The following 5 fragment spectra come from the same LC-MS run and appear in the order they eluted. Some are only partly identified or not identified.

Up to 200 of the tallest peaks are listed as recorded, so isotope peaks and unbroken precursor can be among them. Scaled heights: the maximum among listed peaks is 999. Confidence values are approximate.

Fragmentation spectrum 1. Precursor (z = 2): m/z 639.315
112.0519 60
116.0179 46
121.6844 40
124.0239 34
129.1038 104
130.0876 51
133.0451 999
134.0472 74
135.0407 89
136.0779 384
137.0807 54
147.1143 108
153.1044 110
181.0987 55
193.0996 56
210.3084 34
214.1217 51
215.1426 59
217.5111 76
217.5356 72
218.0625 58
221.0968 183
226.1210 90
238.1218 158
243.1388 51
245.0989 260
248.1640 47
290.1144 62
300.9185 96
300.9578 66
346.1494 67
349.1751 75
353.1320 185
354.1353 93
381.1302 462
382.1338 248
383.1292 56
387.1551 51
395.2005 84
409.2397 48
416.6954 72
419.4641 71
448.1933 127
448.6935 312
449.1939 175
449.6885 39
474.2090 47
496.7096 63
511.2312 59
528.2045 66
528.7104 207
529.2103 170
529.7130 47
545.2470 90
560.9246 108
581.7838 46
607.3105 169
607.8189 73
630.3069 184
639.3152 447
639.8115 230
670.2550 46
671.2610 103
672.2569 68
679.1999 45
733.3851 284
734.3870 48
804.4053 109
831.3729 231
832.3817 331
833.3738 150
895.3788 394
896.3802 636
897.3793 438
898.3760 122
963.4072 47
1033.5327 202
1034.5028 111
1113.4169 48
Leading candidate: PM(ox)TQAPSTVSDK
Chance of being right: 98%
Close rivals: none in contention
Calculated monoisotopic mass: 1276.5969 Da; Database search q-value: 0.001
Explained peaks:
129.1038	y1-H2O
130.0876	y1-NH3
147.1143	y1
181.0987	b2-CH4SO
245.0989	b2
346.1494	b3
349.1751	y3
474.2090	b4
545.2470	b5
581.7838	y11-H2O++
630.3069	p-H2O++
639.3152	p++
639.8115	p++ isotope
733.3851	y7
734.3870	y7 isotope
1033.5327	y10

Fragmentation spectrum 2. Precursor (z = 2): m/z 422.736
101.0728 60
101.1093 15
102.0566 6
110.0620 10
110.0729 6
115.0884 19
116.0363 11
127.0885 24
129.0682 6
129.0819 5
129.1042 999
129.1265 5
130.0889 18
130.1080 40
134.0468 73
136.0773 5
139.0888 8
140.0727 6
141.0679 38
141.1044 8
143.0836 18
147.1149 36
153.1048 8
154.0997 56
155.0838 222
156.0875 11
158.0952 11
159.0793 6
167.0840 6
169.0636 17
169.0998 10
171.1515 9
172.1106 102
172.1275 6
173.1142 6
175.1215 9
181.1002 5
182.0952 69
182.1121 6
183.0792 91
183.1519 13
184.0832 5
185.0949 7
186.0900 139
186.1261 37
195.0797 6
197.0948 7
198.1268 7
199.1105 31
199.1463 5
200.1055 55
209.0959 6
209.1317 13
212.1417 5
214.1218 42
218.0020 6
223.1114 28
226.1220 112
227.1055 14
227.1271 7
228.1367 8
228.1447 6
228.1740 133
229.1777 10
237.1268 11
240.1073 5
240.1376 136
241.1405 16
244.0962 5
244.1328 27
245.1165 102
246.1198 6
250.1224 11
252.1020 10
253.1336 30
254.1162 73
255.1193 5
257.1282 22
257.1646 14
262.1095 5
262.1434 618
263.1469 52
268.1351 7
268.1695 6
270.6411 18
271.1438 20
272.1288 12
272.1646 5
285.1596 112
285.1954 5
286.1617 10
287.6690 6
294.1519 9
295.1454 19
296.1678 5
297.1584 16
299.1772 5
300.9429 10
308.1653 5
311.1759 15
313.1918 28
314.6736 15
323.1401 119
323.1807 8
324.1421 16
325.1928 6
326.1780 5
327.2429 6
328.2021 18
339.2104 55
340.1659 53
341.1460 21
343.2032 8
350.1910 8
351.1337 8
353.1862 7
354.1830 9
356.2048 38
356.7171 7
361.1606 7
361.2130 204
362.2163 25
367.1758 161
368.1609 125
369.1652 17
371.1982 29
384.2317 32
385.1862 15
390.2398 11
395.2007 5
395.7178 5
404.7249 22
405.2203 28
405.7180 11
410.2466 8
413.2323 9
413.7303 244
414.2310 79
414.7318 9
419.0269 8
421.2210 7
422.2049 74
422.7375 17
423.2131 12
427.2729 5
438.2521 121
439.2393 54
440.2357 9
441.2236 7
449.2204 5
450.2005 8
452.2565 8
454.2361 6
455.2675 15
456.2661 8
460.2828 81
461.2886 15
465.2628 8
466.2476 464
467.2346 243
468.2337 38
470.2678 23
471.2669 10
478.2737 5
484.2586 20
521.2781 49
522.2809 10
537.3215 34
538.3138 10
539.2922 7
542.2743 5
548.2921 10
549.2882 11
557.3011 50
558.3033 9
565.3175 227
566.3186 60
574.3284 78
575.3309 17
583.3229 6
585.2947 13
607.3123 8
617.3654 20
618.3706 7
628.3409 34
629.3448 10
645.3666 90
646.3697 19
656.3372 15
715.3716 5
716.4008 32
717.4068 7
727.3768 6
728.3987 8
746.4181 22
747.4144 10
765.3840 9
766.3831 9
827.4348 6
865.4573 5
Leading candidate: QAANVVKD
Chance of being right: 99%
Close rivals: none in contention
Calculated monoisotopic mass: 843.4450 Da; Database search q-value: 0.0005
Explained peaks:
101.0728	a1
101.1093	imm K
115.0884	int. AA-CO
116.0363	y1-H2O
134.0468	y1
143.0836	int. AA
158.0952	int. AN-CO
171.1515	int. VV-CO
172.1106	a2
173.1142	a2 isotope
182.0952	b2-H2O
183.0792	b2-NH3
184.0832	b2-NH3 isotope
186.0900	int. AN
186.1261	int. NV-CO
199.1463	int. VV
200.1055	b2
214.1218	int. NV
228.1740	int. VK
229.1777	int. VK isotope
244.1328	y2-H2O
245.1165	y2-NH3
246.1198	y2-NH3 isotope
253.1336	b3-H2O
254.1162	b3-NH3
255.1193	b3-NH3 isotope
257.1282	int. AAN
262.1434	y2
263.1469	y2 isotope
271.1438	b3
285.1596	int. ANV
286.1617	int. ANV isotope
287.6690	y5++
313.1918	int. NVV
314.6736	y6-NH3++
327.2429	int. VVK
343.2032	y3-H2O
350.1910	y7-NH3++
361.2130	y3
362.2163	y3 isotope
367.1758	b4-H2O
368.1609	b4-NH3
369.1652	b4-NH3 isotope
384.2317	int. ANVV
385.1862	b4
413.7303	p-H2O++
414.2310	p-H2O++ isotope
414.7318	p-H2O++ 2nd isotope
422.7375	p++
456.2661	a5
460.2828	y4
461.2886	y4 isotope
466.2476	b5-H2O
467.2346	b5-NH3
468.2337	b5-NH3 isotope
484.2586	b5
557.3011	y5-NH3
558.3033	y5-NH3 isotope
565.3175	b6-H2O
566.3186	b6-H2O isotope
574.3284	y5
575.3309	y5 isotope
583.3229	b6
628.3409	y6-NH3
629.3448	y6-NH3 isotope
645.3666	y6
646.3697	y6 isotope
716.4008	y7
717.4068	y7 isotope

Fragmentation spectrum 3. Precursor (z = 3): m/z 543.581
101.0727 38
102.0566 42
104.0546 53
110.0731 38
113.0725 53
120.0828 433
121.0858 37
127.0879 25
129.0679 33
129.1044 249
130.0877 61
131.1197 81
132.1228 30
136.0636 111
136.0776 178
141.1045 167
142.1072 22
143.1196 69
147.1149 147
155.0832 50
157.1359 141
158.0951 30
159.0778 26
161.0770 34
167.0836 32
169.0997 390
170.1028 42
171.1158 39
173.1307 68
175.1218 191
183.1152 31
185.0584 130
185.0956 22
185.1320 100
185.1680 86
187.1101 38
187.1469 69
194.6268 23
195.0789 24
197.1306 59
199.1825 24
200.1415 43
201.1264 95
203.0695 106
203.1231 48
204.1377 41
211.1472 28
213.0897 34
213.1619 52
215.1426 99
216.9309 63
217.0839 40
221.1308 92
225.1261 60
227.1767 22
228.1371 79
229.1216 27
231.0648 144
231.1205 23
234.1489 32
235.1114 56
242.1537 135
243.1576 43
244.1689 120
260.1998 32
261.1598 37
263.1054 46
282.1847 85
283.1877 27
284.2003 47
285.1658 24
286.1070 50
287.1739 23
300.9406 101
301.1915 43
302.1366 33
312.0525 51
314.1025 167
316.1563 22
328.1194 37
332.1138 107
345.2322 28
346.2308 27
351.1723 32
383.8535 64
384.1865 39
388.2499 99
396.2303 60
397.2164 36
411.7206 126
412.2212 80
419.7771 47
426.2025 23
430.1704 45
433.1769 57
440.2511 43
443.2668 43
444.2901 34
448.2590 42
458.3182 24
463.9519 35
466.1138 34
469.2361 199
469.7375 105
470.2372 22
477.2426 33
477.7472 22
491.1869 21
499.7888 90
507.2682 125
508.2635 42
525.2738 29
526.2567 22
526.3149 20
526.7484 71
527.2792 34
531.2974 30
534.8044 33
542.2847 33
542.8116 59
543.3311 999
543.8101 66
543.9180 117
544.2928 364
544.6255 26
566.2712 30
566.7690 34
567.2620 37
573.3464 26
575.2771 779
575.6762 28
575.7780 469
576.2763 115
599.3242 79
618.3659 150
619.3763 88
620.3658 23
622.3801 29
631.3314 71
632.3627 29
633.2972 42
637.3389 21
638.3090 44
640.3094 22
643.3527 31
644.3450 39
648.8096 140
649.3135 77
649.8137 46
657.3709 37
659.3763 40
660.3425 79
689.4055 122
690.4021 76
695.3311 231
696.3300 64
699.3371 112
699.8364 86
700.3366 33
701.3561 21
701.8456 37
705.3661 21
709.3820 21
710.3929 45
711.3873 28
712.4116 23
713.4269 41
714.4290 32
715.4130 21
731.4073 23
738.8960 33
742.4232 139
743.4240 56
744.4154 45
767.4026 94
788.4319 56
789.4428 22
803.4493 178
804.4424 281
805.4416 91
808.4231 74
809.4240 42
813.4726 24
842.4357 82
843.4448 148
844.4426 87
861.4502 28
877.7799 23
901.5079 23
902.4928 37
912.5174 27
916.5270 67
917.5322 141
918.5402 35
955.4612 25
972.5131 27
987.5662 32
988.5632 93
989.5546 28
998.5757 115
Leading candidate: DDTFPDDYVGDGRR via the M+1 peak
Chance of being right: 99%
Close rivals: none in contention
Calculated monoisotopic mass: 1626.6910 Da; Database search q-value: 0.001
Explained peaks:
120.0828	imm F
121.0858	imm F isotope
136.0776	imm Y
158.0951	y1-NH3
175.1218	y1
194.6268	y3++
203.0695	a2
231.0648	b2
314.1025	b3-H2O
328.1194	int. PDD
332.1138	b3
388.2499	y3
411.7206	y7++
412.2212	y7++ isotope
469.2361	y8++
469.7375	y8++ isotope
470.2372	y8++ 2nd isotope
491.1869	int. PDDY
526.7484	y9++
566.2712	y10-H2O++
566.7690	y10-NH3++
575.2771	y10++
575.7780	y10++ isotope
576.2763	y10++ 2nd isotope
648.8096	y11++
649.3135	y11++ isotope
649.8137	y11++ 2nd isotope
699.3371	y12++
699.8364	y12++ isotope
700.3366	y12++ 2nd isotope

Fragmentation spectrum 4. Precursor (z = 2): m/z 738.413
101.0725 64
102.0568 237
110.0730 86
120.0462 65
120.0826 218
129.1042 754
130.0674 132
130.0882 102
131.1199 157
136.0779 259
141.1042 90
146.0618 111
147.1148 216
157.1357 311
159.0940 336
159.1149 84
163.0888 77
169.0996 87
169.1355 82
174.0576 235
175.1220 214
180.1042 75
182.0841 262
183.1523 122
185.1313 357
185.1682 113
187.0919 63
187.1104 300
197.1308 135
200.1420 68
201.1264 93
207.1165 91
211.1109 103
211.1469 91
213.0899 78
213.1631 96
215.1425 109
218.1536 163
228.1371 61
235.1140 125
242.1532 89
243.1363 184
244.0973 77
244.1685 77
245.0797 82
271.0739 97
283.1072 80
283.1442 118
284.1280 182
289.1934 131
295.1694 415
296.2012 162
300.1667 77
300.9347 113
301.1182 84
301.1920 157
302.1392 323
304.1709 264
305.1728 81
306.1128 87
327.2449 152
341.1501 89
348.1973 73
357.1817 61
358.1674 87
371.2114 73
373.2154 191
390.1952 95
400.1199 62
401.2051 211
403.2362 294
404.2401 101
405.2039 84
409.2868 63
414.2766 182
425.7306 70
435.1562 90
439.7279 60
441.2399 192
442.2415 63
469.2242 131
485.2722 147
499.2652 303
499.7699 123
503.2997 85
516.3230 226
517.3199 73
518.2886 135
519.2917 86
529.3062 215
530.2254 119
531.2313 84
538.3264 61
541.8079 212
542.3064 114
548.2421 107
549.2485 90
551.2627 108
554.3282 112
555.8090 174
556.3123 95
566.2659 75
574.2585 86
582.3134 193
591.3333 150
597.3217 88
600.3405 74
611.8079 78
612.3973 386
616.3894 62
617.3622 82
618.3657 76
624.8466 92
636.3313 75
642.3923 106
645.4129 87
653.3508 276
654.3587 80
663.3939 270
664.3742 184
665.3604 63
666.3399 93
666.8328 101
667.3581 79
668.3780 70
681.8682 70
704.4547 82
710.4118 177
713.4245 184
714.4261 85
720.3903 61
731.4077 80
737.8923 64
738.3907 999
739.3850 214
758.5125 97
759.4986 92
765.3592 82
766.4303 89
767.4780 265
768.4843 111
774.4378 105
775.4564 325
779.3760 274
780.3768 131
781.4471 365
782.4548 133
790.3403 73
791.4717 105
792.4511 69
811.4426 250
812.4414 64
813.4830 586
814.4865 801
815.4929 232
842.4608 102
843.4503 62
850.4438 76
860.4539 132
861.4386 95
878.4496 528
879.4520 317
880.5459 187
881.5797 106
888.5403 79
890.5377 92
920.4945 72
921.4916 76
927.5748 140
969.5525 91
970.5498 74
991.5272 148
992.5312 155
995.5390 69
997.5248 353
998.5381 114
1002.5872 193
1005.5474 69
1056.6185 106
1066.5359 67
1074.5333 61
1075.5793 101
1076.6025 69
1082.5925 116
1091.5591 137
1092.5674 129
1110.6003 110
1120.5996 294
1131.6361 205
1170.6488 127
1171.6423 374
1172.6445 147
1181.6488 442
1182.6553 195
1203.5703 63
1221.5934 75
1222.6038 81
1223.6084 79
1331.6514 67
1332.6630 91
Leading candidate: VSDVKPGQWLAIY
Chance of being right: 70%
Close rivals: VSDVKPGQWIAIY (30%)
Explained peaks under the best match:
101.0725	imm Q
136.0779	imm Y
159.0940	imm W
159.1149	a2
169.0996	b2-H2O
182.0841	y1
187.1104	b2
283.1442	int. PGQ
284.1280	b3-H2O
295.1694	y2
302.1392	b3
348.1973	y3-H2O
371.2114	int. WLA
373.2154	a4
401.2051	b4
469.2242	int. PGQW
499.2652	b9++
499.7699	b9++ isotope
529.3062	b5
555.8090	b10++
556.3123	b10++ isotope
582.3134	int. PGQWL
591.3333	b11++
653.3508	int. PGQWLA
654.3587	int. PGQWLA isotope
811.4426	b8
812.4414	b8 isotope
997.5248	b9
1110.6003	b10
1181.6488	b11
1182.6553	b11 isotope

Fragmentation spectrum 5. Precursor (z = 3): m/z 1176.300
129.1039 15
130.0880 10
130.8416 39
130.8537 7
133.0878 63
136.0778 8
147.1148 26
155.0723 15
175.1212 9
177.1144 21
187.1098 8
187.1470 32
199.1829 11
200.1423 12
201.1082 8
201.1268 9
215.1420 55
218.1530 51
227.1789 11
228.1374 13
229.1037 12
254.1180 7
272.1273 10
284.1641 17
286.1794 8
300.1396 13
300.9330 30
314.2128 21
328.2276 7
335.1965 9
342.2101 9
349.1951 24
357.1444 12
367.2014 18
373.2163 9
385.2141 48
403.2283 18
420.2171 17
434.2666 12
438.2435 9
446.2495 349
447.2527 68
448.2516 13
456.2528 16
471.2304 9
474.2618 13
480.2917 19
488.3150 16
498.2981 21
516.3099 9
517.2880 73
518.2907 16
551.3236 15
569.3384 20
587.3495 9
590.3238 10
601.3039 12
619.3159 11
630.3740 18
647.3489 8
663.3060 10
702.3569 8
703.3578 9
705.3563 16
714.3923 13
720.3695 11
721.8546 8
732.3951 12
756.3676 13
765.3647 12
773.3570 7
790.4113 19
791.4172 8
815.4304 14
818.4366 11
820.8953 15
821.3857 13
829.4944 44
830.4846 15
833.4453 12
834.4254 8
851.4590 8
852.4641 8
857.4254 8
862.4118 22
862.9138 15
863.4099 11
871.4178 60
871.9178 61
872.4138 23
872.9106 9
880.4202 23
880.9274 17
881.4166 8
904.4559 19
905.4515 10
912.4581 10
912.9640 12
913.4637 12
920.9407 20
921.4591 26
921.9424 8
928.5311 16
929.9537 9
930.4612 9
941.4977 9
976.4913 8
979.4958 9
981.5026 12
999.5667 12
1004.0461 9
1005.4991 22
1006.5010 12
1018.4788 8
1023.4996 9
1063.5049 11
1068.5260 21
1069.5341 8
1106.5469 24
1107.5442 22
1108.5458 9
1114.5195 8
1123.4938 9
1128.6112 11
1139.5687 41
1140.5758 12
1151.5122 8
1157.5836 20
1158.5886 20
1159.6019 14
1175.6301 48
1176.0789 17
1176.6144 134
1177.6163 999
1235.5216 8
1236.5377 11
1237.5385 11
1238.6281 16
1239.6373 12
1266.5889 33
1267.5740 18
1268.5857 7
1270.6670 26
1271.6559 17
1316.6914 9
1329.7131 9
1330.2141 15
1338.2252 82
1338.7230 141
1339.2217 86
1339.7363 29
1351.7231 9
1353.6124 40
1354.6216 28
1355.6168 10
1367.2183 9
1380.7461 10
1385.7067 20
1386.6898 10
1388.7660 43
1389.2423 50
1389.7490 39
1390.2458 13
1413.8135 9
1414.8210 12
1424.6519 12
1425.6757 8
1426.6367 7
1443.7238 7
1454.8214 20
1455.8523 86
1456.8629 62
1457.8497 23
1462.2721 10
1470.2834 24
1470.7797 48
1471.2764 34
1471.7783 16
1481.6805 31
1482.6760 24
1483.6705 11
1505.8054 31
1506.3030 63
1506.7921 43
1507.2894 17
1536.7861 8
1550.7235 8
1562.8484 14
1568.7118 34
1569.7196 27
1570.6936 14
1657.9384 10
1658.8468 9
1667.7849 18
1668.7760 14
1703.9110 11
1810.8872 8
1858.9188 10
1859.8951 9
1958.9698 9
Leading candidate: LTSTIAYTPTTFQQTVDLMGTGQLKPQGIVTSK via the M+1 peak
Chance of being right: 15%
Close rivals: LTSTIAYTPTTFQQTVDLMGTGQ(deam)LKPQGIVTSK (15%); LTSTIAYTPTTFQ(deam)QTVDLMGTGQLKPQGIVTSK (10%); LTSTIAYTPTTFQQ(deam)TVDLMGTGQLKPQGIVTSK (10%)
Explained peaks under the best match:
129.1039	y1-H2O
130.0880	y1-NH3
136.0778	imm Y
147.1148	y1
187.1470	a2
215.1420	b2
284.1641	b3-H2O
335.1965	y3
385.2141	b4-H2O
403.2283	b4
434.2666	y4
488.3150	a5
498.2981	b5-H2O
516.3099	b5
569.3384	b6-H2O
587.3495	b6
829.4944	y8
833.4453	b8-H2O
851.4590	b8
852.4641	b8 isotope
1329.7131	y25-NH3++
1330.2141	y25-NH3++ isotope
1338.2252	y25++
1338.7230	y25++ isotope
1339.2217	y25++ 2nd isotope
1413.8135	y14
1414.8210	y14 isotope
1470.2834	y27++
1470.7797	y27++ isotope
1471.2764	y27++ 2nd isotope
1471.7783	y27++ 3rd isotope
1505.8054	y28++
1506.3030	y28++ isotope
1506.7921	y28++ 2nd isotope
1507.2894	y28++ 3rd isotope
1536.7861	b14-NH3

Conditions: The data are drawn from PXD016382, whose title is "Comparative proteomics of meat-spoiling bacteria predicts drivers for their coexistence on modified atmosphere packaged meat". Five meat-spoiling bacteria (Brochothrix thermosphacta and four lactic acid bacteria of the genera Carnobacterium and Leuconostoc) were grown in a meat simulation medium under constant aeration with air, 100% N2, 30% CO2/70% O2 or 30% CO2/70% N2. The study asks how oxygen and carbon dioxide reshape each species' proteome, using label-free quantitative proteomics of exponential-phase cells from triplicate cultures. Recorded for this sample: material: bacterial cells; medium: meat simulation medium; time: exponential growth phase. Proteolysis: trypsin. Recorded with HCD fragmentation (instrument: Q Exactive HF-X).